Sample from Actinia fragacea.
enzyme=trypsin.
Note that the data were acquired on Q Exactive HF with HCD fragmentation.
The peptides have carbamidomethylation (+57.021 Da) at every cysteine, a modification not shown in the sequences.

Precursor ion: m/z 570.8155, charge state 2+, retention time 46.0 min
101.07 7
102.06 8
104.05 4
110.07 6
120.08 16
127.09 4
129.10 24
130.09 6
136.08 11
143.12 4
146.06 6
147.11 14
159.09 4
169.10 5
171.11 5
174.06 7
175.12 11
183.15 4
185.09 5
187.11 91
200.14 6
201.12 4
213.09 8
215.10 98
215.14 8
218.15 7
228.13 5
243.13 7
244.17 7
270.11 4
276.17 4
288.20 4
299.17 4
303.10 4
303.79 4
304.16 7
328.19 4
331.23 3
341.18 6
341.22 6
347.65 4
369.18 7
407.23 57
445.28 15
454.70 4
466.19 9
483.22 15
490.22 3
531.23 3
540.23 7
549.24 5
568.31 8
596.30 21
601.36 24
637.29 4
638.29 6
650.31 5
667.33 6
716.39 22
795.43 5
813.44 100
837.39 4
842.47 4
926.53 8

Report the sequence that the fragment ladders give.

Given a precursor m/z of 570.8155 and a charge of 2+, the neutral mass equals 1139.616 Da.

y series, read from the C-terminus, starting from water plus a proton (19.018):
y1 147.11: +128.09 = K
y2 218.15: +71.04 = A
y3 331.23: +113.08 = L/I
y4 445.28: +114.05 = N
y6 601.36: +156.08 = a gap, perhaps G + V
y7 716.39: +115.03 = D
y8 813.44: +97.05 = P
y9 926.53: +113.09 = L/I
What remains between the final y ion and the whole peptide (MH+)? 214.09 = a gap, perhaps D + V

The b series is read from the N-terminus and starts from a proton (1.007):
b2 215.10: +214.09 = a gap, perhaps D + V
b3 328.19: +113.09 = L/I

These steps get as far as [214.09 Da]LPD[156.08 Da]NLAK, leaving the gaps open. Any L could be I.

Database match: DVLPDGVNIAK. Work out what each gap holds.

Gap 214.09 -> DV (214.095)
Gap 156.08 -> GV (156.090)
The whole peptide comes to 1139.619 Da, against 1139.616 measured.

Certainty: 0.99
Peak identities: 129.10 (y1-H2O), 130.09 (y1-NH3), 147.11 (y1), 185.09 (int. PD-CO), 187.11 (a2), 200.14 (y2-H2O), 201.12 (y2-NH3), 213.09 (int. PD), 215.10 (b2), 218.15 (y2), 228.13 (int. NI), 270.11 (int. PDG), 299.17 (int. NIA), 328.19 (b3), 331.23 (y3), 369.18 (int. PDGV), 407.23 (y8^2+), 445.28 (y4), 483.22 (int. PDGVN), 596.30 (int. PDGVNI), 601.36 (y6), 716.39 (y7), 795.43 (y8-H2O), 813.44 (y8), 926.53 (y9)